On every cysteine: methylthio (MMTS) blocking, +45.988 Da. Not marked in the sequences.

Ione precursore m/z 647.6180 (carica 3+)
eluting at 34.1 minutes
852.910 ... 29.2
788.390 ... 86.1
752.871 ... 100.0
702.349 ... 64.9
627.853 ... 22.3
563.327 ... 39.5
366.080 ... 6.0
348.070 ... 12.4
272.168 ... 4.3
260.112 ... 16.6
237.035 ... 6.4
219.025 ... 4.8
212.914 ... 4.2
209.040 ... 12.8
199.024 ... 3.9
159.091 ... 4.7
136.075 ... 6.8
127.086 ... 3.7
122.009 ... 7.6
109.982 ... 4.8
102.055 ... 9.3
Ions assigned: {"E immonium": 102.06, "a(1)+": 122.01, "a(2)+": 209.04, "b(2)-H2O+": 219.03, "b(2)+": 237.04, "y(2)+": 272.17, "b(3)-H2O+": 348.07, "b(3)+": 366.08, "y(10)++": 563.33, "y(11)++": 627.85, "y(12)++": 702.35, "y(13)++": 752.87, "y(14)++": 788.39, "y(15)++": 852.91}
Best hit: CSEATCEGNNVISLRPR (prob. 90%)
Modified residues: only the fixed ones; Elemental formula: C75H129N25O27S4; Mass error: -2.6 ppm; Matched intensity: 90%; Bonds covered: 7 of 16; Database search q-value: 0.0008; Source protein: Mucin-5AC (MUC5AC, P98088); Taxon: Homo sapiens; Neutral mass: 1939.832 Da

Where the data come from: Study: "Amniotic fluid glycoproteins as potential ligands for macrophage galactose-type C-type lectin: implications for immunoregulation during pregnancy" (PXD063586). The sample material stems from Homo sapiens. Sample conditions: material: amniotic fluid. Digestion: trypsin. Which instrument? Orbitrap Exploris 480.